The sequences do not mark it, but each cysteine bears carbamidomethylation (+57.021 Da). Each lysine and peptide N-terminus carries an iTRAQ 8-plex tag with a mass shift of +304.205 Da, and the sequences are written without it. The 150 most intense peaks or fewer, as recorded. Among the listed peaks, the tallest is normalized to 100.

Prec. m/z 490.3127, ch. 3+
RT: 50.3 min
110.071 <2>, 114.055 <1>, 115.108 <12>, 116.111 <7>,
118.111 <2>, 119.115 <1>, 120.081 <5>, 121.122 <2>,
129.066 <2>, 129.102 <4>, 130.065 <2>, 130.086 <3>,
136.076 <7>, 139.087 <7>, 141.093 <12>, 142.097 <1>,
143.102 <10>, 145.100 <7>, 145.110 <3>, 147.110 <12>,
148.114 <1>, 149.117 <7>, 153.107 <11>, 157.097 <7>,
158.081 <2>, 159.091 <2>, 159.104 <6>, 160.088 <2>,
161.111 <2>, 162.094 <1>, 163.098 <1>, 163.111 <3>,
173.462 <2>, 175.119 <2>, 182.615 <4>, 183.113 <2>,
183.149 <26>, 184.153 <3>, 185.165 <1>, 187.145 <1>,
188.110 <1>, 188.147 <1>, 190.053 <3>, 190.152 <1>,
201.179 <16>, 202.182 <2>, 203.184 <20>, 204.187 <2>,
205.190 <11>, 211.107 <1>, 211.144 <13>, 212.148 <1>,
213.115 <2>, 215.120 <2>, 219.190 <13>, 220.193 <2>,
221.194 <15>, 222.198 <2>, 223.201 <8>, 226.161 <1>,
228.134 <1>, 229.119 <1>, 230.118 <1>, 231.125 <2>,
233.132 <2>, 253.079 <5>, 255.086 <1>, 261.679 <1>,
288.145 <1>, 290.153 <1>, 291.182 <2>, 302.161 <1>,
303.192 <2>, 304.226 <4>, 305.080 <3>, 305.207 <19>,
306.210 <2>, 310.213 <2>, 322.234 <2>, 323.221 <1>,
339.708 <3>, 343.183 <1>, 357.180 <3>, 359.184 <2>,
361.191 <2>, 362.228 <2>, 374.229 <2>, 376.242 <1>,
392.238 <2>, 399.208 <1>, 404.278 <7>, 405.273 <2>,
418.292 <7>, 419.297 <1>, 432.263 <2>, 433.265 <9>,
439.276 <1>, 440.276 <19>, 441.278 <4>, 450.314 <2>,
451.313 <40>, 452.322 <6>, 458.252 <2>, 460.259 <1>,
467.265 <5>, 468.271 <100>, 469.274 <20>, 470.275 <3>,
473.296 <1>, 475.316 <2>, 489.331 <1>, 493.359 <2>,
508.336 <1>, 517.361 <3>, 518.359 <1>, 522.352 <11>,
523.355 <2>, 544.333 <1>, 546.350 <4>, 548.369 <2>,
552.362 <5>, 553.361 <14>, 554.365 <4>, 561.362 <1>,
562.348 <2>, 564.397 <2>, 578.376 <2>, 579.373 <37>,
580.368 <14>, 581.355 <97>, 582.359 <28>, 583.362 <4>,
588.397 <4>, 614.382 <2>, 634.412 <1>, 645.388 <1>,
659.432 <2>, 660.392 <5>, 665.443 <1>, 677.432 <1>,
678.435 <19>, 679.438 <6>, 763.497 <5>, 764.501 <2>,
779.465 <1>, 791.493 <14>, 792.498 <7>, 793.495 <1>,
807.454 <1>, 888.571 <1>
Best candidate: YIPIVGAK, confident, 98%
Modifications: only the fixed ones | Chemical formula: C56[13C]14H117N15[15N]2O16 | Theoretical neutral mass: 1467.9275 Da | Precursor error: -7.6 ppm | Backbone bonds with an ion: 6 of 7 | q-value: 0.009 | Neutral mass: 1467.916 Da | Order taken from the database: P3-I4
Assigned peaks: 451.313: y1; 226.161: y1++; 522.352: y2; 261.679: y2++; 579.373: y3; 678.435: y4; 888.571: y6; 468.271: b1; 581.355: b2; 791.493: b4; 561.362: y3-H2O; 562.348: y3-NH3; 660.392: b3-H2O; 440.276: a1; 553.361: a2; 763.497: a4; 129.066: internal GA; 129.102: internal VG-CO; 157.097: internal VG; 228.134: internal VGA; 136.076: imm. Y; 305.207: whole tag; 115.108: reporter ion; 116.111: reporter ion; 118.111: reporter ion; 119.115: reporter ion; 121.122: reporter ion; 306.210: whole tag 13C; 441.278: a1 13C; 469.274: b1 13C; 470.275: b1 13C2; 523.355: y2 13C; 554.365: a2 13C; 582.359: b2 13C; 583.362: b2 13C2; 679.438: y4 13C; 764.501: a4 13C; 792.498: b4 13C; 793.495: b4 13C2

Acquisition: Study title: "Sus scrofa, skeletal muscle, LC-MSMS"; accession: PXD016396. The sample material stems from Sus scrofa domesticus. Recorded for this sample: run type: fraction series; strain: Duroc x Landrace x Large White crossbred; material: longissimus dorsi skeletal muscle; multiplexed diets: control (1.31% lysine), lysine deficiency (0.83% lysine), lysine rescue, pooled reference; fraction: 8. The protein sample was treated with trypsin for digestion. Acquisition: HCD on Orbitrap Fusion.